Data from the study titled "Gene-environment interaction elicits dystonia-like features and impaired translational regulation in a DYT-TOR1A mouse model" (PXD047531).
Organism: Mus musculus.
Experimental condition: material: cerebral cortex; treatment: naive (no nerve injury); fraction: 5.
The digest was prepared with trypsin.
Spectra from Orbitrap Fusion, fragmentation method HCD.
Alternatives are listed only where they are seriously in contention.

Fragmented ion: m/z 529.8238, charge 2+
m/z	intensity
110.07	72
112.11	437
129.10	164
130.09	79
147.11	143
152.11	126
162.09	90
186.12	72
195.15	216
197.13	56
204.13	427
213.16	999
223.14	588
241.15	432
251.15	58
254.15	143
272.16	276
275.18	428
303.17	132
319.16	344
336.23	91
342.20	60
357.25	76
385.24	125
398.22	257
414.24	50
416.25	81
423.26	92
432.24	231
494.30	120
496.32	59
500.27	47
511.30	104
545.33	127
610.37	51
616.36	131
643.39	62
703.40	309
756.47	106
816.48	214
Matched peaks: y1 (147.11); y4 (496.32); y5 (643.39); y6 (756.47); b2 (303.17); b3 (416.25); y1-H2O (129.10); y1-NH3 (130.09); a1 (162.09); a2 (275.18); Imm-H (110.07)
First choice: [Delta:H(2)C(2)]-YLLFHLVK
Confidence in the match: 0.65
Observed mass: 1057.633 Da